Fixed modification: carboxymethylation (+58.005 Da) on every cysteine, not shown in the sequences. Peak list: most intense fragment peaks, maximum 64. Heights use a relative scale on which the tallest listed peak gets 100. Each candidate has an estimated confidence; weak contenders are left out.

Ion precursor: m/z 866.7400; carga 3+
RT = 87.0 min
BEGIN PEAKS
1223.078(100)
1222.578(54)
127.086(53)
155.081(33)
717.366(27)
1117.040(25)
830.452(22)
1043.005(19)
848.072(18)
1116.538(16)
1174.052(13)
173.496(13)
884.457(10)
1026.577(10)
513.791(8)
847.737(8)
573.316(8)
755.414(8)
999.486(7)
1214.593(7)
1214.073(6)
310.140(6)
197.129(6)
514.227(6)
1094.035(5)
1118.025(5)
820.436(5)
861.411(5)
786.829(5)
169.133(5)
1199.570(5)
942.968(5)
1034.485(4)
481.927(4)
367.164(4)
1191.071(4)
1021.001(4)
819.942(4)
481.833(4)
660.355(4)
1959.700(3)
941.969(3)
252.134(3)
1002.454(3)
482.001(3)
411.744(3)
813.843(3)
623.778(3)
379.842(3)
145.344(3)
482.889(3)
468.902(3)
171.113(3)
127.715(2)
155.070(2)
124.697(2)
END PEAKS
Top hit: GPPDFSS(fo)DEEREPTPVLGSGAAAAGR
Assignment confidence: 0.85
Close rivals: -
PTMs: formylation on S7; Formula: C109H168N32O42; Mass error: -0.5 ppm; Intensity explained: 83%; Bond coverage: 14 of 25; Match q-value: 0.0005; Source protein: Lamina-associated polypeptide 2, isoform alpha (TMPO, P42166); Position in protein: 61-86; Species: Homo sapiens; Residues the ladder does not order: R11-T14, P15-V16, G18-S19, G20-R26
Fragment assignments:
m/z 1223.078: y24++ iso1
m/z 1222.578: y24++
m/z 127.086: a2
m/z 155.081: b2
m/z 717.366: y9
m/z 1117.040: y22++ iso1
m/z 830.452: y10
m/z 1043.005: y21++
m/z 848.072: y25+++ iso1
m/z 1116.538: y22++
m/z 1174.052: y23++
m/z 884.457: y18++
m/z 1026.577: y12
m/z 513.791: y12++
m/z 847.737: y25+++
m/z 573.316: y7
m/z 755.414: y16++
m/z 999.486: y20++
m/z 1214.073: y24-NH3++
m/z 310.140: internal-PPD
m/z 197.129: internal-PV
m/z 514.227: b5
m/z 786.829: b14++
m/z 169.133: internal-PV-CO
m/z 1034.485: y21-NH3++
m/z 367.164: b4
m/z 819.942: y17++
m/z 941.969: y19++
m/z 252.134: b3
m/z 171.113: internal-LG

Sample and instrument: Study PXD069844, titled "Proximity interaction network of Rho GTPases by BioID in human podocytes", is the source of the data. Species: Homo sapiens. Sample conditions: material: immortalized podocytes, streptavidin pulldown; treatment: BioID bait Rac1; genotype: nucleotide-free mutant. Protein cleavage by trypsin. Acquisition instrument: Orbitrap Fusion.